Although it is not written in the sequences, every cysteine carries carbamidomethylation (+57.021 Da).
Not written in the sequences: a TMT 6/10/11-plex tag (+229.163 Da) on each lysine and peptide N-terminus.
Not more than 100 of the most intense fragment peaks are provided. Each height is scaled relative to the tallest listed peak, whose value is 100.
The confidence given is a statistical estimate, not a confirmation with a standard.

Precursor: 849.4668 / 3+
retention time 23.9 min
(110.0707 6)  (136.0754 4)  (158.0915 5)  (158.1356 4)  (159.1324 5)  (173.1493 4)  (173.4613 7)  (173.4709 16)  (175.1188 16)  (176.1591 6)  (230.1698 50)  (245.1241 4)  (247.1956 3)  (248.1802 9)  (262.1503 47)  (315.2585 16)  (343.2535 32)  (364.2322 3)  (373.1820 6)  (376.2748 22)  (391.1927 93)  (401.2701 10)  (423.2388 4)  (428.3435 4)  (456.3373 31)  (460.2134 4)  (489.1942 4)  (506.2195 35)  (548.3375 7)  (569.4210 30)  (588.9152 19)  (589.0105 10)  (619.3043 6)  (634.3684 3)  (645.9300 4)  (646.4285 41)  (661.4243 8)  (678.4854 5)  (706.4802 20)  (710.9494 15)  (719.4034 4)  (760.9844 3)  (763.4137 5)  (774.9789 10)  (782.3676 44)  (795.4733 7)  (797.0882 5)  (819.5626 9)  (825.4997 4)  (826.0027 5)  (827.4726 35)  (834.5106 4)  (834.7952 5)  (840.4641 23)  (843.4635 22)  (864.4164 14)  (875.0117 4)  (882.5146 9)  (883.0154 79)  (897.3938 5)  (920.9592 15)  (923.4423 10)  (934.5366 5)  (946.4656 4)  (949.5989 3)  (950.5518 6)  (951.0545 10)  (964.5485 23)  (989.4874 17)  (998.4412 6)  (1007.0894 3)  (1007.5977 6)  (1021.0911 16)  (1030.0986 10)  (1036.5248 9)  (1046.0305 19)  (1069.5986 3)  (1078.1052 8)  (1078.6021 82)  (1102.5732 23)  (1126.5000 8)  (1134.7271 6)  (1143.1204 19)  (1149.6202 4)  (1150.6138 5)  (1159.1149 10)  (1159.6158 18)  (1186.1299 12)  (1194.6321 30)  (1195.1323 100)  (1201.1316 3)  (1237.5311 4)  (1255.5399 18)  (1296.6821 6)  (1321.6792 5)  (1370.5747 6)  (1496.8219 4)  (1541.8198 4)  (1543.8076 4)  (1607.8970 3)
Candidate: IILHLKDEQTDYLN[Deamidated]ESR
Match probability: 99%
Modifications: deamidation on N14
Elemental formula: C107[13C]8H186N26[15N]2O36
Theoretical neutral mass: 2545.3794 Da
Precursor error: -0.3 ppm
Matched intensity: 64%
Cleavages seen: 16 of 16
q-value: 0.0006
Order not fixed by the main ion series: none
Fragment annotation:
391.1927: y3
1078.6021: b14 2+
883.0154: b11 2+
230.1698: intact tag
262.1503: y2
782.3676: y6
646.4285: b7 2+
506.2195: y4
343.2535: b1
456.3373: b2
569.4210: b3
1102.5732: y16 2+
964.5485: b12 2+
843.4635: precursor-H2O 3+
706.4802: b4
1046.0305: y15 2+
1143.1204: b15 2+
588.9152: b6 2+
1255.5399: y10
989.4874: y14 2+
175.1188: y1
1021.0911: b13 2+
315.2585: a1
920.9592: y13 2+
710.9494: b8 2+
864.4164: y12 2+
774.9789: b9 2+
819.5626: b5
1126.5000: y9
998.4412: y8
373.1820: y3-H2O
110.0707: immonium H
619.3043: y5
1370.5747: y11
897.3938: y7
678.4854: a4
826.0027: b10 2+ isotope
158.0915: y1-NH3
489.1942: y4-NH3
825.4997: b10 2+
428.3435: a2
136.0754: immonium Y
1237.5311: y10-H2O
245.1241: y2-NH3
1069.5986: b14-H2O 2+
364.2322: ILH internal

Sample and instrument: The sample was prepared from Thermochaetoides thermophila. Sample details: strain: CGMCC 3.17990; material: mycelium; medium: CCM medium; time: 3 days growth; temperature: 30, 50 and 55 °C mixed in one TMT set; fraction: 15. Proteolysis was carried out with trypsin. Spectra were acquired by HCD fragmentation; the instrument was Q Exactive Plus.